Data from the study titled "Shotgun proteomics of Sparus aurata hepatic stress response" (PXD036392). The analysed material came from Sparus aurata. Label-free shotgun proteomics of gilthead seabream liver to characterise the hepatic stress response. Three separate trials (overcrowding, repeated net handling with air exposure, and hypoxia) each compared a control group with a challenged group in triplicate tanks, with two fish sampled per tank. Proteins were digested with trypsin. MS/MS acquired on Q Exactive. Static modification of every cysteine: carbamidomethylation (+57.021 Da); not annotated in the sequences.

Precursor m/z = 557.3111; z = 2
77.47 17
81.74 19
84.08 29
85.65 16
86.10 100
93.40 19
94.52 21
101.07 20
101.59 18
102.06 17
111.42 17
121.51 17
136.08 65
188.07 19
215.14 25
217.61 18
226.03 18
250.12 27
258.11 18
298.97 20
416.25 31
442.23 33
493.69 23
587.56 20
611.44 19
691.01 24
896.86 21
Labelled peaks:
y4: 416.25
imm. L/I: 86.10
imm. Q: 101.07
imm. E: 102.06
Ranked matches:
1. TEPALVSGQVL, probability 0.60
2. other, probability 0.40
Measured neutral mass: 1112.608 Da